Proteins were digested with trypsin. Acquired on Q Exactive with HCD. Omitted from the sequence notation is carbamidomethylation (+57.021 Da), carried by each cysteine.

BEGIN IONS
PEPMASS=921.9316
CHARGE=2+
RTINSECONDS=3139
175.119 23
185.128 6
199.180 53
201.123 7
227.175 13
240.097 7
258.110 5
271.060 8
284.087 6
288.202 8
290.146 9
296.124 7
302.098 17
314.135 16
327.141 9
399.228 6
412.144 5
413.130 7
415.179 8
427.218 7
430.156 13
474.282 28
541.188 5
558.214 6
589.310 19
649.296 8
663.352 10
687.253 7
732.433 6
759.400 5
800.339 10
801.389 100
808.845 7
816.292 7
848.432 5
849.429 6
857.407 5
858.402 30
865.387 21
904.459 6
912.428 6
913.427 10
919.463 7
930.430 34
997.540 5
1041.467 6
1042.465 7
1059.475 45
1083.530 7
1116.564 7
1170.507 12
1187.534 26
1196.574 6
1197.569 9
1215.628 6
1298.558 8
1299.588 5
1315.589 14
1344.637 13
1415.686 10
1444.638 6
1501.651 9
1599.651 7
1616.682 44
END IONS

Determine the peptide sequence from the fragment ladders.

The precursor at m/z 921.9316 with charge 2+ has a neutral mass of 1841.849 Da.

Stepping through the y ions from the C-terminus, beginning from water plus a proton (19.018):
y1 175.119: +156.101 = R
y2 288.202: +113.083 = L/I
y3 474.282: +186.080 = W
y4 589.310: +115.028 = D
y6 801.389: +212.079 = maybe D + P; order not shown
y7 930.430: +129.041 = E
y8 1059.475: +129.045 = E
y9 1187.534: +128.059 = Q
y10 1315.589: +128.055 = Q
y11 1444.638: +129.049 = E
y12 1501.651: +57.013 = G
y13 1616.682: +115.031 = tentatively D
Step from the final y ion to the whole peptide (MH+): 226.17 = tentatively L/I + L/I

Take a proton (1.007) as the start and read the b series from the N-terminus:
b2 227.175: +226.168 = tentatively L/I + L/I
b4 399.228: +172.053 = maybe D + G; order not shown
b ion 913.427: +514.199 = an unassigned stretch
b ion 1042.465: +129.038 = E

Sequence with mass gaps: <226.168><115.031>GEQQEE<212.079>DWLR. Mass does not tell L from I, so L stands for either.

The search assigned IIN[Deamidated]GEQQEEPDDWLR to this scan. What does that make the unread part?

226.168 = II (calculated 226.168)
115.031 = N[Deamidated] (calculated 115.027)
212.079 = PD (calculated 212.080)
The peptide's calculated mass is 1841.843 Da.

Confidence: almost certain
Ions assigned:
175.119: y1
288.202: y2
474.282: y3
589.310: y4
801.389: y6
930.430: y7
1059.475: y8
1187.534: y9
1315.589: y10
1444.638: y11
1501.651: y12
1616.682: y13
808.845: y13++
865.387: y14++
227.175: b2
399.228: b4
913.427: b8
1042.465: b9
912.428: y7-H2O
1041.467: y8-H2O
1170.507: y9-NH3
1298.558: y10-NH3
649.296: y10-H2O++
1599.651: y13-NH3
800.339: y13-NH3++
199.180: a2
240.097: int. EQ-H2O
258.110: int. EQ
284.087: int. N[Deamidated]GE-H2O
302.098: int. N[Deamidated]GE
415.179: int. IN[Deamidated]GE
430.156: int. N[Deamidated]GEQ